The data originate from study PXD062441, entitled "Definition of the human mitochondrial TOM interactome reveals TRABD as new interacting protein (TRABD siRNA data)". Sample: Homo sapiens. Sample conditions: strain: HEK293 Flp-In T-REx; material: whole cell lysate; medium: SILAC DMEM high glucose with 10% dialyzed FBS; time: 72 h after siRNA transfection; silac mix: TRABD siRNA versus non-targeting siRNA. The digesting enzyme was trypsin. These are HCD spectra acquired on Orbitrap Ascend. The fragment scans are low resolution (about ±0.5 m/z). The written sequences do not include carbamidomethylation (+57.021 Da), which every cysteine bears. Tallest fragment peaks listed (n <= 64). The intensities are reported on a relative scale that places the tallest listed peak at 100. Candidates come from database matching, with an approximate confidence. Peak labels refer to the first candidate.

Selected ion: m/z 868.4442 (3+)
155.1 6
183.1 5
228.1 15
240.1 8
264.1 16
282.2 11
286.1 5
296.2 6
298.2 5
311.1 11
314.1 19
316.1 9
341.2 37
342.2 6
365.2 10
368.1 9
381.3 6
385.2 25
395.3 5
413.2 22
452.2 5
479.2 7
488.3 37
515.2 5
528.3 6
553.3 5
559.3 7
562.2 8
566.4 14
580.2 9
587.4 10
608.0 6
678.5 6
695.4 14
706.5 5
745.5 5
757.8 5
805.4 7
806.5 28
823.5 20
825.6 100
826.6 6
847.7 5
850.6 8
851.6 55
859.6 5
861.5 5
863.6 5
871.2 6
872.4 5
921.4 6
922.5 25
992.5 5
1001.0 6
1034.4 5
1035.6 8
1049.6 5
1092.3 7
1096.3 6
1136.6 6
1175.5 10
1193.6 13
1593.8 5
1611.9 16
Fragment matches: 155.1 y(1), 365.2 y(3), 183.1 y(3)++, 452.2 y(4), 566.4 y(6), 695.4 y(7), 823.5 y(8), 922.5 y(9), 1035.6 y(10), 1136.6 y(11), 1193.6 y(12), 757.8 y(15)++, 1611.9 y(16), 806.5 y(16)++, 1096.3 y(21)++, 314.1 b(5), 413.2 b(6), 992.5 b(11), 805.4 y(8)-H2O, 296.2 b(5)-H2O, 286.1 a(5), 385.2 a(6), 553.3 a(8)
Assignment: AGGAGVPAFYTPTGYGTLVQEGGSPIK[Label:13C(6)15N(2)]
Match confidence: confident
Modifications: a heavy SILAC label on K27
Formula: C112[13C]6H179N27[15N]2O37
Monoisotopic mass: 2602.3159 Da
Error: -2.0 ppm
Share of listed intensity explained: 36%
Cleavages seen: 14 of 26
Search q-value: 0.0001
Protein match: Succinyl-CoA:3-ketoacid coenzyme A transferase 1, mitochondrial (OXCT1, P55809)
Taxon: Homo sapiens
Measured neutral mass: 2602.311 Da
Order taken from the database: A1-G5, P7-T11, T13-Y15, P25-I26